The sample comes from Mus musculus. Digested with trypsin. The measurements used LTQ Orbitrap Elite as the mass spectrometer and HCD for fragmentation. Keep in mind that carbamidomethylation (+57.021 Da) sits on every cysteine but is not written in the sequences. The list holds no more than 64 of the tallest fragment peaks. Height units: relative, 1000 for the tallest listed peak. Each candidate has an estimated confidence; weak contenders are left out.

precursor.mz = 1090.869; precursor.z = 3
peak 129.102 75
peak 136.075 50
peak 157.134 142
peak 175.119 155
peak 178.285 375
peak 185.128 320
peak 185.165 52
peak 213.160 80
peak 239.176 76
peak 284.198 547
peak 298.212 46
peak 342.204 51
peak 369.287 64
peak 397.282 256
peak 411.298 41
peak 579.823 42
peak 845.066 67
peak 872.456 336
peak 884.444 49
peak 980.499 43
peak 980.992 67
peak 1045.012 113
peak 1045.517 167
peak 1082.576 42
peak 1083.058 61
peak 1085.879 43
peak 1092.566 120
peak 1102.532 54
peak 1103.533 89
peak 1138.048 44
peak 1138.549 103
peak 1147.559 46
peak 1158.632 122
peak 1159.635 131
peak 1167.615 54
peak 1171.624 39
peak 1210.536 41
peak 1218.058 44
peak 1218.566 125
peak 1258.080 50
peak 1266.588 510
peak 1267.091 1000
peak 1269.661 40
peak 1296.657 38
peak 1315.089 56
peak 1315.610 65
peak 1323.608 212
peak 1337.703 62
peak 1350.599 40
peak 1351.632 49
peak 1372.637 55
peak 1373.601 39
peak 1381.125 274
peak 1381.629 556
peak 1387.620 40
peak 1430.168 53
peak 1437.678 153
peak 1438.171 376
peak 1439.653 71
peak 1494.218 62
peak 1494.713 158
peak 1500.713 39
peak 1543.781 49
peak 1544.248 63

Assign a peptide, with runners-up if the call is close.
ALVLLDNPCADETDYRQEALVQMAHLER 99%

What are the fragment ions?
175.119 (y1); 884.444 (y7); 1167.615 (y10); 1296.657 (y11); 872.456 (y14(2+)); 980.499 (y16(2+)); 1045.012 (y17(2+)); 1102.532 (y18(2+)); 1138.048 (y19(2+)); 1218.058 (y20(2+)); 1266.588 (y21(2+)); 1381.125 (y23(2+)); 1437.678 (y24(2+)); 1494.218 (y25(2+)); 185.128 (b2); 284.198 (b3); 397.282 (b4); 1258.080 (y21-17(2+)); 1315.089 (y22-17(2+)); 157.134 (a2); 369.287 (a4); 185.165 (int LV-28); 213.160 (int LV); 342.204 (int LLD); 136.075 (imm Y); 1045.517 (y17(2+) M+1); 1138.549 (y19(2+) M+1); 1267.091 (y21(2+) M+1); 1381.629 (y23(2+) M+1); 1438.171 (y24(2+) M+1); 1494.713 (y25(2+) M+1)